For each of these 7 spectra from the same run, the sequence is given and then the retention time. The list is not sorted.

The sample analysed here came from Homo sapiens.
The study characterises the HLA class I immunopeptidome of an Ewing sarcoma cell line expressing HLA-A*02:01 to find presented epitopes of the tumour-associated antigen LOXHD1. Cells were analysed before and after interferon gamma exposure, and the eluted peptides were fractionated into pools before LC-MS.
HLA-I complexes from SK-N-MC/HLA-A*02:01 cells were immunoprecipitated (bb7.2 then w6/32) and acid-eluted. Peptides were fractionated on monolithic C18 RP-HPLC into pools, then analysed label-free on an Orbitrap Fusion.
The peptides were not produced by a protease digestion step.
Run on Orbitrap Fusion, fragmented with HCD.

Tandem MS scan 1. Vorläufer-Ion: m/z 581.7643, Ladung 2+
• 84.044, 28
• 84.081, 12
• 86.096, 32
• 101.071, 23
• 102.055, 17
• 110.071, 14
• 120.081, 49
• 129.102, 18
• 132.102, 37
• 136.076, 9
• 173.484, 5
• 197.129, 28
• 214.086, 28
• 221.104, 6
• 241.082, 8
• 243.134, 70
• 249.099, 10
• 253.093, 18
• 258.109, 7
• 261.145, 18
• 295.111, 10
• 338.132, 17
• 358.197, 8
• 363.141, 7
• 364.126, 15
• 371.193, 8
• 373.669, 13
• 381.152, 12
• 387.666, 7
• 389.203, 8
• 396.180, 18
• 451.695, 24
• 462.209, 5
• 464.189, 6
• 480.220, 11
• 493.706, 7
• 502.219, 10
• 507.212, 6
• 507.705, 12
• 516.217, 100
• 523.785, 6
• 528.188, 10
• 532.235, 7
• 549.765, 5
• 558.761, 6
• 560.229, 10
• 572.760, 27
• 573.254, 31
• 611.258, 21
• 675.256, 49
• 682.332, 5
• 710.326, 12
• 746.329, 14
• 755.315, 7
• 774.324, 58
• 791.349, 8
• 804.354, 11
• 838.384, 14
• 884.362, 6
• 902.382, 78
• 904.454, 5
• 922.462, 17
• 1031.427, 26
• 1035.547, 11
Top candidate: FM[Oxidation]QHDVQEL
Reliability: confident
Fragment assignments:
• 84.044, 28 imm. E-H2O
• 84.081, 12 ?
• 86.096, 32 imm. L/I
• 101.071, 23 imm. Q
• 102.055, 17 imm. E
• 110.071, 14 imm. H
• 120.081, 49 imm. F
• 129.102, 18 ?
• 132.102, 37 y1
• 136.076, 9 ?
• 173.484, 5 ?
• 197.129, 28 ?
• 214.086, 28 ?
• 221.104, 6 ?
• 241.082, 8 ?
• 243.134, 70 y2-H2O
• 249.099, 10 ?
• 253.093, 18 int HD
• 258.109, 7 int QE
• 261.145, 18 y2
• 295.111, 10 b2
• 338.132, 17 b5^2
• 358.197, 8 ?
• 363.141, 7 ?
• 364.126, 15 ?
• 371.193, 8 y3-H2O
• 373.669, 13 ?
• 381.152, 12 int QHD
• 387.666, 7 b6^2
• 389.203, 8 y3
• 396.180, 18 ?
• 451.695, 24 b7^2
• 462.209, 5 ?
• 464.189, 6 ?
• 480.220, 11 int QHDV
• 493.706, 7 ?
• 502.219, 10 ?
• 507.212, 6 b8-H2O^2
• 507.705, 12 b8-NH3^2
• 516.217, 100 b8^2
• 523.785, 6 ?
• 528.188, 10 int M[Oxidation]QHD
• 532.235, 7 a4
• 549.765, 5 p-CH4SO^2
• 558.761, 6 ?
• 560.229, 10 b4
• 572.760, 27 p-H2O^2
• 573.254, 31 p-NH3^2
• 611.258, 21 b5-CH4SO
• 675.256, 49 b5
• 682.332, 5 ?
• 710.326, 12 b6-CH4SO
• 746.329, 14 a6
• 755.315, 7 ?
• 774.324, 58 b6
• 791.349, 8 ?
• 804.354, 11 ?
• 838.384, 14 b7-CH4SO
• 884.362, 6 ?
• 902.382, 78 b7
• 904.454, 5 ?
• 922.462, 17 ?
• 1031.427, 26 b8
• 1035.547, 11 ?
Eluted at 41.7 min

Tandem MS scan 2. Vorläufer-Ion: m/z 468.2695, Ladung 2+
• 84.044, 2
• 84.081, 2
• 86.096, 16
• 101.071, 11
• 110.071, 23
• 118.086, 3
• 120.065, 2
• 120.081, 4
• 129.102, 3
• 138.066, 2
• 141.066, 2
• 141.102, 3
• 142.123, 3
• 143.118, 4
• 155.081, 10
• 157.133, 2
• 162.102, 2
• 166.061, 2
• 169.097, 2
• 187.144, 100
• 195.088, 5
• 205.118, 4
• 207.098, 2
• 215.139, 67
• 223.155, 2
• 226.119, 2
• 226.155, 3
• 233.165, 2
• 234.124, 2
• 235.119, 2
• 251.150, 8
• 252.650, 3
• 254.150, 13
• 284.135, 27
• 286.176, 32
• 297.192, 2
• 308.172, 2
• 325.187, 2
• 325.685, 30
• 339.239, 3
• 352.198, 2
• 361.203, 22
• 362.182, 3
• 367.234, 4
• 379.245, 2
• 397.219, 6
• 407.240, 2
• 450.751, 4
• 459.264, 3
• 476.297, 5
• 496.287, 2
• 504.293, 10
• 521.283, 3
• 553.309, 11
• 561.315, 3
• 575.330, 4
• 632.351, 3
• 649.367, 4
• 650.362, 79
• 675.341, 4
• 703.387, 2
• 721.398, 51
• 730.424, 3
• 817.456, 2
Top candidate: TLAPGVLHGA
Reliability: confident
Fragment assignments:
• 84.044, 2 ?
• 84.081, 2 ?
• 86.096, 16 imm. L/I
• 101.071, 11 ?
• 110.071, 23 imm. H
• 118.086, 3 ?
• 120.065, 2 ?
• 120.081, 4 ?
• 129.102, 3 ?
• 138.066, 2 ?
• 141.066, 2 ?
• 141.102, 3 int AP-CO
• 142.123, 3 ?
• 143.118, 4 ?
• 155.081, 10 int PG
• 157.133, 2 ?
• 162.102, 2 ?
• 166.061, 2 ?
• 169.097, 2 int AP
• 187.144, 100 a2
• 195.088, 5 int HG
• 205.118, 4 ?
• 207.098, 2 ?
• 215.139, 67 b2
• 223.155, 2 int LH-CO
• 226.119, 2 int APG
• 226.155, 3 ?
• 233.165, 2 ?
• 234.124, 2 ?
• 235.119, 2 ?
• 251.150, 8 int LH
• 252.650, 3 ?
• 254.150, 13 int PGV
• 284.135, 27 y3
• 286.176, 32 b3
• 297.192, 2 ?
• 308.172, 2 int LHG
• 325.187, 2 int APGV
• 325.685, 30 y7^2
• 339.239, 3 ?
• 352.198, 2 ?
• 361.203, 22 y8^2
• 362.182, 3 ?
• 367.234, 4 int PGVL
• 379.245, 2 ?
• 397.219, 6 y4
• 407.240, 2 int GVLH
• 450.751, 4 ?
• 459.264, 3 p-H2O^2
• 476.297, 5 ?
• 496.287, 2 y5
• 504.293, 10 int PGVLH
• 521.283, 3 ?
• 553.309, 11 y6
• 561.315, 3 int PGVLHG
• 575.330, 4 ?
• 632.351, 3 ?
• 649.367, 4 ?
• 650.362, 79 y7
• 675.341, 4 ?
• 703.387, 2 ?
• 721.398, 51 y8
• 730.424, 3 ?
• 817.456, 2 ?
Eluted at 47.6 min

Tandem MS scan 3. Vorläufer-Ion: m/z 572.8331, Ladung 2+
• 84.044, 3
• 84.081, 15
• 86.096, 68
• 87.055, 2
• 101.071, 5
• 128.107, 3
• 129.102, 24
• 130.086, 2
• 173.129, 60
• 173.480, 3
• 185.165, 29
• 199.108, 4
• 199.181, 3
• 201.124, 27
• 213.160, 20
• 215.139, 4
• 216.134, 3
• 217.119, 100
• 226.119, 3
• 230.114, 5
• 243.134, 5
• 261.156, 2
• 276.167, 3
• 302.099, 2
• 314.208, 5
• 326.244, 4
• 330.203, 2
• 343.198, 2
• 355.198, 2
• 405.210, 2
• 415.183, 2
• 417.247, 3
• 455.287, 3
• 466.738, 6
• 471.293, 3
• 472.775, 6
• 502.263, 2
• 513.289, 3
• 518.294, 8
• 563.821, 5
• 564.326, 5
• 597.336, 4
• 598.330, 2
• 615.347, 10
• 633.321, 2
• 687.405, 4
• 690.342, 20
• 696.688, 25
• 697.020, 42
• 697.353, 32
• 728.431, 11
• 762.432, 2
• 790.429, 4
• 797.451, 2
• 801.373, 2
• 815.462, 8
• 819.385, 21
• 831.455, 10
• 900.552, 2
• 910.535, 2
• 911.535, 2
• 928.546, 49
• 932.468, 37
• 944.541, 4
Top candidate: SLIGSKTQIPT
Reliability: confident
Fragment assignments:
• 84.044, 3 imm. Q-NH3
• 84.081, 15 imm. K-NH3
• 86.096, 68 imm. L/I
• 87.055, 2 ?
• 101.071, 5 imm. Q
• 128.107, 3 ?
• 129.102, 24 ?
• 130.086, 2 ?
• 173.129, 60 a2
• 173.480, 3 ?
• 185.165, 29 ?
• 199.108, 4 y2-H2O
• 199.181, 3 ?
• 201.124, 27 b2
• 213.160, 20 ?
• 215.139, 4 ?
• 216.134, 3 int SK
• 217.119, 100 y2
• 226.119, 3 ?
• 230.114, 5 int TQ
• 243.134, 5 ?
• 261.156, 2 ?
• 276.167, 3 ?
• 302.099, 2 ?
• 314.208, 5 b3
• 326.244, 4 ?
• 330.203, 2 y3
• 343.198, 2 int TQI
• 355.198, 2 ?
• 405.210, 2 ?
• 415.183, 2 ?
• 417.247, 3 ?
• 455.287, 3 ?
• 466.738, 6 ?
• 471.293, 3 int KTQI
• 472.775, 6 y9^2
• 502.263, 2 ?
• 513.289, 3 ?
• 518.294, 8 ?
• 563.821, 5 ?
• 564.326, 5 ?
• 597.336, 4 ?
• 598.330, 2 ?
• 615.347, 10 ?
• 633.321, 2 ?
• 687.405, 4 b7
• 690.342, 20 ?
• 696.688, 25 ?
• 697.020, 42 ?
• 697.353, 32 ?
• 728.431, 11 ?
• 762.432, 2 ?
• 790.429, 4 ?
• 797.451, 2 b8-H2O
• 801.373, 2 ?
• 815.462, 8 b8
• 819.385, 21 ?
• 831.455, 10 y8
• 900.552, 2 a9
• 910.535, 2 b9-H2O
• 911.535, 2 b9-H2O+i
• 928.546, 49 b9
• 932.468, 37 ?
• 944.541, 4 y9
Eluted at 50.6 min

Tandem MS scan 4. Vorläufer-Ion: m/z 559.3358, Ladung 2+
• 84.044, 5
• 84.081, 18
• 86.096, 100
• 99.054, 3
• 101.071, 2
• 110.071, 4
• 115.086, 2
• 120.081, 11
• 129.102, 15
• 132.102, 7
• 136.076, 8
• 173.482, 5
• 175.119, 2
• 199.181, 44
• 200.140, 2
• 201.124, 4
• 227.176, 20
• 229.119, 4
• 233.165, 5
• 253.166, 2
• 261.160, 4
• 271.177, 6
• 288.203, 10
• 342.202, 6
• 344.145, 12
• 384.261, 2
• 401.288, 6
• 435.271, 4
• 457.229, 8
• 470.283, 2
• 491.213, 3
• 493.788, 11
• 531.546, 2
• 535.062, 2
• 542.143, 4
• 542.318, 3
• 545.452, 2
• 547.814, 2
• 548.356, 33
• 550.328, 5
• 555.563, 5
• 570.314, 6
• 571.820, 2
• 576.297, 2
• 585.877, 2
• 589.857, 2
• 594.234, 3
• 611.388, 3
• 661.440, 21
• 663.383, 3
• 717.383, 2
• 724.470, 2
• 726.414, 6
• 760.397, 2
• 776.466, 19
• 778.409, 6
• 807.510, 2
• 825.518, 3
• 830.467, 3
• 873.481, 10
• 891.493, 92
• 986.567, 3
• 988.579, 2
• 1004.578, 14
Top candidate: LLDDIFIRL
Reliability: confident
Fragment assignments:
• 84.044, 5 ?
• 84.081, 18 ?
• 86.096, 100 imm. L/I
• 99.054, 3 ?
• 101.071, 2 ?
• 110.071, 4 ?
• 115.086, 2 ?
• 120.081, 11 imm. F
• 129.102, 15 ?
• 132.102, 7 y1
• 136.076, 8 ?
• 173.482, 5 ?
• 175.119, 2 ?
• 199.181, 44 a2
• 200.140, 2 ?
• 201.124, 4 int LD-CO
• 227.176, 20 b2
• 229.119, 4 int LD
• 233.165, 5 int IF-CO
• 253.166, 2 ?
• 261.160, 4 int IF
• 271.177, 6 y2-NH3
• 288.203, 10 y2
• 342.202, 6 b3
• 344.145, 12 int LDD
• 384.261, 2 y3-NH3
• 401.288, 6 y3
• 435.271, 4 ?
• 457.229, 8 b4
• 470.283, 2 ?
• 491.213, 3 int DDIF
• 493.788, 11 b8^2
• 531.546, 2 ?
• 535.062, 2 ?
• 542.143, 4 ?
• 542.318, 3 a5
• 545.452, 2 ?
• 547.814, 2 ?
• 548.356, 33 y4
• 550.328, 5 p-H2O^2
• 555.563, 5 ?
• 570.314, 6 b5
• 571.820, 2 ?
• 576.297, 2 ?
• 585.877, 2 ?
• 589.857, 2 ?
• 594.234, 3 ?
• 611.388, 3 ?
• 661.440, 21 y5
• 663.383, 3 ?
• 717.383, 2 b6
• 724.470, 2 ?
• 726.414, 6 ?
• 760.397, 2 ?
• 776.466, 19 y6
• 778.409, 6 ?
• 807.510, 2 ?
• 825.518, 3 ?
• 830.467, 3 b7
• 873.481, 10 y7-H2O
• 891.493, 92 y7
• 986.567, 3 b8
• 988.579, 2 ?
• 1004.578, 14 y8
Eluted at 102.9 min

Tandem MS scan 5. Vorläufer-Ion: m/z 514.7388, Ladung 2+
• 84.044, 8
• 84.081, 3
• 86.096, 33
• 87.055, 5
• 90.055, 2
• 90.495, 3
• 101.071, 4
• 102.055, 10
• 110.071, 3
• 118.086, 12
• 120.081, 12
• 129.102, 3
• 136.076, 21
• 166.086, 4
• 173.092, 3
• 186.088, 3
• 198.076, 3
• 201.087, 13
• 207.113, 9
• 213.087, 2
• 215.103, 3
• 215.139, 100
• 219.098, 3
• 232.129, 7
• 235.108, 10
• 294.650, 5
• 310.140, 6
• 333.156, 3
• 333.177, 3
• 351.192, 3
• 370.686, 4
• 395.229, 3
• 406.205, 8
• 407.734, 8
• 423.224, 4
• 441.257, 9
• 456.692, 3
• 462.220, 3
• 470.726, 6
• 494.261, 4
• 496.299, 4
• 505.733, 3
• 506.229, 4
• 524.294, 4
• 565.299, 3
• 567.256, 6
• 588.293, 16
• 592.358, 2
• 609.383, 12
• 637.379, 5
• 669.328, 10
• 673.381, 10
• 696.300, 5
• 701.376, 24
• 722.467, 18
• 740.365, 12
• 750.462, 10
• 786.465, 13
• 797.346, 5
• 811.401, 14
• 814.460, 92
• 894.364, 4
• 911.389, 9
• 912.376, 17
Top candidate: YAFGQETNV
Reliability: confident
Fragment assignments:
• 84.044, 8 imm. E-H2O
• 84.081, 3 ?
• 86.096, 33 ?
• 87.055, 5 imm. N
• 90.055, 2 ?
• 90.495, 3 ?
• 101.071, 4 imm. Q
• 102.055, 10 imm. E
• 110.071, 3 ?
• 118.086, 12 y1
• 120.081, 12 imm. F
• 129.102, 3 ?
• 136.076, 21 imm. Y
• 166.086, 4 ?
• 173.092, 3 ?
• 186.088, 3 ?
• 198.076, 3 ?
• 201.087, 13 ?
• 207.113, 9 a2
• 213.087, 2 ?
• 215.103, 3 y2-NH3
• 215.139, 100 ?
• 219.098, 3 ?
• 232.129, 7 y2
• 235.108, 10 b2
• 294.650, 5 ?
• 310.140, 6 ?
• 333.156, 3 ?
• 333.177, 3 y3
• 351.192, 3 ?
• 370.686, 4 ?
• 395.229, 3 ?
• 406.205, 8 ?
• 407.734, 8 ?
• 423.224, 4 ?
• 441.257, 9 ?
• 456.692, 3 ?
• 462.220, 3 y4
• 470.726, 6 ?
• 494.261, 4 ?
• 496.299, 4 ?
• 505.733, 3 p-H2O^2
• 506.229, 4 p-NH3^2
• 524.294, 4 ?
• 565.299, 3 ?
• 567.256, 6 b5
• 588.293, 16 ?
• 592.358, 2 ?
• 609.383, 12 ?
• 637.379, 5 ?
• 669.328, 10 ?
• 673.381, 10 ?
• 696.300, 5 b6
• 701.376, 24 ?
• 722.467, 18 ?
• 740.365, 12 ?
• 750.462, 10 ?
• 786.465, 13 ?
• 797.346, 5 b7
• 811.401, 14 ?
• 814.460, 92 ?
• 894.364, 4 b8-NH3
• 911.389, 9 b8
• 912.376, 17 ?
Eluted at 59.0 min

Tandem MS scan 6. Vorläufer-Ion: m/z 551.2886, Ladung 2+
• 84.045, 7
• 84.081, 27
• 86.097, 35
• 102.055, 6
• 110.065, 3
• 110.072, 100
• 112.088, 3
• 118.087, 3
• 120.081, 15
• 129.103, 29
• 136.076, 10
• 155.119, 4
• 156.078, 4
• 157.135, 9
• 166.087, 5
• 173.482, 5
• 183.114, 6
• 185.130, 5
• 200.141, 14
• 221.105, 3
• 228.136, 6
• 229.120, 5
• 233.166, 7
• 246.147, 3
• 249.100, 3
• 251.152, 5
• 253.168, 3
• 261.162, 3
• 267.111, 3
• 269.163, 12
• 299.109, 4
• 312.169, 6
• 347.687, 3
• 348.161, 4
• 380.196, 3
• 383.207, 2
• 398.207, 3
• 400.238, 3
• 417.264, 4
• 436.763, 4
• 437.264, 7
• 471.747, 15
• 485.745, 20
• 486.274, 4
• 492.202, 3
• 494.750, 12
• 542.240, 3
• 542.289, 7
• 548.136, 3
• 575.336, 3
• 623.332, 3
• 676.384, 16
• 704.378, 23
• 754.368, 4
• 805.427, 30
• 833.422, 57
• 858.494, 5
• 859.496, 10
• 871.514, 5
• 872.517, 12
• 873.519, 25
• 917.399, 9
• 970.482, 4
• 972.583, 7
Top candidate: FLRASEEHL
Reliability: confident
Fragment assignments:
• 84.045, 7 imm. E-H2O
• 84.081, 27 ?
• 86.097, 35 imm. L/I
• 102.055, 6 imm. E
• 110.065, 3 ?
• 110.072, 100 imm. H
• 112.088, 3 imm. R-NH3
• 118.087, 3 ?
• 120.081, 15 imm. F
• 129.103, 29 ?
• 136.076, 10 ?
• 155.119, 4 ?
• 156.078, 4 ?
• 157.135, 9 ?
• 166.087, 5 ?
• 173.482, 5 ?
• 183.114, 6 ?
• 185.130, 5 ?
• 200.141, 14 ?
• 221.105, 3 ?
• 228.136, 6 ?
• 229.120, 5 ?
• 233.166, 7 a2
• 246.147, 3 ?
• 249.100, 3 int EH-H2O
• 251.152, 5 y2-H2O
• 253.168, 3 ?
• 261.162, 3 b2
• 267.111, 3 int EH
• 269.163, 12 y2
• 299.109, 4 ?
• 312.169, 6 ?
• 347.687, 3 ?
• 348.161, 4 ?
• 380.196, 3 y3-H2O
• 383.207, 2 ?
• 398.207, 3 y3
• 400.238, 3 b3-NH3
• 417.264, 4 b3
• 436.763, 4 ?
• 437.264, 7 ?
• 471.747, 15 ?
• 485.745, 20 b8^2
• 486.274, 4 ?
• 492.202, 3 ?
• 494.750, 12 ?
• 542.240, 3 ?
• 542.289, 7 p-H2O^2
• 548.136, 3 ?
• 575.336, 3 b5
• 623.332, 3 ?
• 676.384, 16 a6
• 704.378, 23 b6
• 754.368, 4 ?
• 805.427, 30 a7
• 833.422, 57 b7
• 858.494, 5 ?
• 859.496, 10 ?
• 871.514, 5 ?
• 872.517, 12 ?
• 873.519, 25 ?
• 917.399, 9 ?
• 970.482, 4 b8
• 972.583, 7 ?
Eluted at 39.5 min

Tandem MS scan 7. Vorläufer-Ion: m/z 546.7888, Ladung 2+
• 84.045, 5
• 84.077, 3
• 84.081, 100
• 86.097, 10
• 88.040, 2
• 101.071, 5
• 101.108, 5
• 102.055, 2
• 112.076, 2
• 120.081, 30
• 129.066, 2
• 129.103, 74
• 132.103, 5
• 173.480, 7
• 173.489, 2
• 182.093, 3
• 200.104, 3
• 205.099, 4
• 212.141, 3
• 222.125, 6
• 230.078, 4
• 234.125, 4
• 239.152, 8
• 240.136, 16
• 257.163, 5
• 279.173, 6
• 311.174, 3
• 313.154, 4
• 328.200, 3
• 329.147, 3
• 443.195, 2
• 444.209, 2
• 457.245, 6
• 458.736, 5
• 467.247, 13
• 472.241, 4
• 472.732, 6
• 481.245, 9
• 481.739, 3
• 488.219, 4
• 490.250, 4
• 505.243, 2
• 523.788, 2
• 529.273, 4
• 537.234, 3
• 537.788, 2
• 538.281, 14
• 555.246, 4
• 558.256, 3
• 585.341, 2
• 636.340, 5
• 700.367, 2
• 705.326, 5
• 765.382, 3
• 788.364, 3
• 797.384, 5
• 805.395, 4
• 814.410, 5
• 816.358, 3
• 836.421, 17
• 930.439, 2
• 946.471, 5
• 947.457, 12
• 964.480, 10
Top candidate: KQAEKDNFL
Reliability: confident
Fragment assignments:
• 84.045, 5 imm. E-H2O
• 84.077, 3 ?
• 84.081, 100 imm. K-NH3
• 86.097, 10 imm. L/I
• 88.040, 2 imm. D
• 101.071, 5 imm. Q
• 101.108, 5 a1
• 102.055, 2 imm. E
• 112.076, 2 ?
• 120.081, 30 imm. F
• 129.066, 2 ?
• 129.103, 74 ?
• 132.103, 5 y1
• 173.480, 7 ?
• 173.489, 2 ?
• 182.093, 3 ?
• 200.104, 3 ?
• 205.099, 4 ?
• 212.141, 3 ?
• 222.125, 6 ?
• 230.078, 4 ?
• 234.125, 4 ?
• 239.152, 8 b2-H2O
• 240.136, 16 b2-NH3
• 257.163, 5 b2
• 279.173, 6 y2
• 311.174, 3 b3-NH3
• 313.154, 4 ?
• 328.200, 3 b3
• 329.147, 3 int QAE
• 443.195, 2 ?
• 444.209, 2 int AEKD
• 457.245, 6 b4
• 458.736, 5 ?
• 467.247, 13 ?
• 472.241, 4 b8-H2O^2
• 472.732, 6 b8-NH3^2
• 481.245, 9 b8^2
• 481.739, 3 ?
• 488.219, 4 ?
• 490.250, 4 ?
• 505.243, 2 int KDNF
• 523.788, 2 ?
• 529.273, 4 ?
• 537.234, 3 ?
• 537.788, 2 p-H2O^2
• 538.281, 14 p-NH3^2
• 555.246, 4 ?
• 558.256, 3 ?
• 585.341, 2 b5
• 636.340, 5 y5
• 700.367, 2 b6
• 705.326, 5 ?
• 765.382, 3 y6
• 788.364, 3 ?
• 797.384, 5 b7-NH3
• 805.395, 4 ?
• 814.410, 5 b7
• 816.358, 3 ?
• 836.421, 17 y7
• 930.439, 2 ?
• 946.471, 5 y8-H2O
• 947.457, 12 y8-NH3
• 964.480, 10 y8
Eluted at 30.2 min